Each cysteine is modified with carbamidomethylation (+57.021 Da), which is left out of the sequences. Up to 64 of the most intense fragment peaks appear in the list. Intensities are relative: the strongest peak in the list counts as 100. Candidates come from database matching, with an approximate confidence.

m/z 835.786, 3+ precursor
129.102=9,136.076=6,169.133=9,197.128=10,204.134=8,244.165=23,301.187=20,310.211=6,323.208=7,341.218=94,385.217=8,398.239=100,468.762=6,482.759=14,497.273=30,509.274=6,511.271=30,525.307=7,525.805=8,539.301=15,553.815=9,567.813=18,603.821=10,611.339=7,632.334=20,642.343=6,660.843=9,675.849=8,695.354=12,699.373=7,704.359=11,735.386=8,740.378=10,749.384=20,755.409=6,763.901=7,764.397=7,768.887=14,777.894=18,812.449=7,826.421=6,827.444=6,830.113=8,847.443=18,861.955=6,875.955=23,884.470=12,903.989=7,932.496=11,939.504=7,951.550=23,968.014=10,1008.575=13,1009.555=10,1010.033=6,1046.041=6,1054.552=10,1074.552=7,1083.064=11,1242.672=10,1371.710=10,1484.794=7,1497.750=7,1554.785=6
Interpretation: unidentified
Neutral mass: 2504.336 Da

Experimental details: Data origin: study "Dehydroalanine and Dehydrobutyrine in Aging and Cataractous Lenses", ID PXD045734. Material from Homo sapiens was analysed. Experimental condition: material: lens fiber cells; extract: urea-insoluble fraction; lens region: cortex. Proteolysis: trypsin. MS instrument: Q Exactive | fragmentation: HCD.